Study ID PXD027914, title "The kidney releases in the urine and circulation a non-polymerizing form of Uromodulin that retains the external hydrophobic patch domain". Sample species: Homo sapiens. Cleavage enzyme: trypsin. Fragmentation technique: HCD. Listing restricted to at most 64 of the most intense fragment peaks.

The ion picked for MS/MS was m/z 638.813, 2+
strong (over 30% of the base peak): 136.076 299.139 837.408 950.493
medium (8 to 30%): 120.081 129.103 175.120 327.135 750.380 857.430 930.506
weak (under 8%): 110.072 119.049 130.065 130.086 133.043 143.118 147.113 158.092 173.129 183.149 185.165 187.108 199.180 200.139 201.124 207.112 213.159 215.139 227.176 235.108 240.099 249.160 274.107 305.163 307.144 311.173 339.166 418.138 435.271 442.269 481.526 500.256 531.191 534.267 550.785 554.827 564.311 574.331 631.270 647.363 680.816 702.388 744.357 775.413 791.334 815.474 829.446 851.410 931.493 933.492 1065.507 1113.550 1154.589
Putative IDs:
1. YYLSGEEIFR [very strong, 99%]
Elemental formula: C60H85N13O18
Explained intensity: 57%
Protein: Mannosyl-oligosaccharide 1,2-alpha-mannosidase IA (MAN1A1, P33908)
Residues: 293-302
Species: Homo sapiens
Peptide ends: one end was not made by the enzyme
Order not fixed by the main ion series: G5-E6, I8-F9
Explained peaks:
136.076 Imm-Y
299.139 a2
950.493 y8
837.408 y7
120.081 Imm-F
750.380 y6
175.120 y1
327.135 b2
564.311 y4
201.124 int(LS)
1113.550 y9
173.129 int(LS-CO)
435.271 y3
305.163 y2-NH3
158.092 y1-NH3